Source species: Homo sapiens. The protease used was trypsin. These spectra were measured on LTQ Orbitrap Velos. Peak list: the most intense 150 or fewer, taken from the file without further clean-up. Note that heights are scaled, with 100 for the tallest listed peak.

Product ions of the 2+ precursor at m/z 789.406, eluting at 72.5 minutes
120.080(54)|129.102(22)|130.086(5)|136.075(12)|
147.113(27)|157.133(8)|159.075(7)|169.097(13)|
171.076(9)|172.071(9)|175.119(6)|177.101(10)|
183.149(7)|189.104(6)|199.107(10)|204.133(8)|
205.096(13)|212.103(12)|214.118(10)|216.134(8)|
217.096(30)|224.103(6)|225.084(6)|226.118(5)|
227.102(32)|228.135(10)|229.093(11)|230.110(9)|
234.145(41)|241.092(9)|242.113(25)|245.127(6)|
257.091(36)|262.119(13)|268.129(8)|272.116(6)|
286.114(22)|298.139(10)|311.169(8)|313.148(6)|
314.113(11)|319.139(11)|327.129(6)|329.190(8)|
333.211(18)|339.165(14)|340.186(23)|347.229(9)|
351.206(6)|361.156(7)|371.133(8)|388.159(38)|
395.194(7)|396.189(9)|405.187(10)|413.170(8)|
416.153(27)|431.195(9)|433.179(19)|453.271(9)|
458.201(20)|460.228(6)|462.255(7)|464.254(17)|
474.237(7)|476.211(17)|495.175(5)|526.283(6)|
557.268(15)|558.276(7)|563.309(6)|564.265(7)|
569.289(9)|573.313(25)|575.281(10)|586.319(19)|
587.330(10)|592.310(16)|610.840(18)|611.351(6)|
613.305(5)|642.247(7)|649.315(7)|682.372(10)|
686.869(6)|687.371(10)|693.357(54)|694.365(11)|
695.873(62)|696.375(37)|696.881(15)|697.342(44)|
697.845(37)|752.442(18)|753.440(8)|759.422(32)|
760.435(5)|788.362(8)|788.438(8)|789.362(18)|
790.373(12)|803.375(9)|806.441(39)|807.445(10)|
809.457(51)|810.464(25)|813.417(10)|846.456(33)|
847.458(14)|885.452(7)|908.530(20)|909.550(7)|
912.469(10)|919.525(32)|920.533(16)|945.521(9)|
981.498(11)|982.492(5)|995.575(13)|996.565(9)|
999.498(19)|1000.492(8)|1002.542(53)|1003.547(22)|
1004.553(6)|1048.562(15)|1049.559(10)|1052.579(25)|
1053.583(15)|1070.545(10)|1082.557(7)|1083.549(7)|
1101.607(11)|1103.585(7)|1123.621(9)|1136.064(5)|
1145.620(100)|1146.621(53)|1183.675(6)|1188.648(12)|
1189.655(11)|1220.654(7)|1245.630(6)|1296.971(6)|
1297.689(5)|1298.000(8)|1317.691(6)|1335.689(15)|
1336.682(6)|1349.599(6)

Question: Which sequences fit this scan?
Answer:
1. FGGGNPELLTQMVSK [0.90]

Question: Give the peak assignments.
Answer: F immonium 120.080, y_1-H2O 129.102, y_1-NH3 130.086, y_1 147.113, internal-GGG 172.071, a_2 177.101, b_2 205.096, y_2-H2O 216.134, internal-GGN 229.093, y_2 234.145, b_3 262.119, internal-GGGN 286.114, b_4 319.139, y_3 333.211, internal-PEL 340.186, a_5 405.187, b_5-NH3 416.153, b_5 433.179, internal-PELL 453.271, y_4 464.254, internal-LTQM 474.237, y_10++ 573.313, y_5-NH3 575.281, y_5 592.310, b_7-NH3 642.247, internal-PELLTQ 682.372, y_6 693.357, y_6 M+1 694.365, y_7 806.441, y_7 M+1 807.445, b_9 885.452, y_8 919.525, y_8 M+1 920.533, y_9 1048.562, y_9 M+1 1049.559, y_10 1145.620, y_10 M+1 1146.621

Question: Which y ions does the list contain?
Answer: y1, y2, y3, y4, y5, y6, y7, y8, y9 and y10.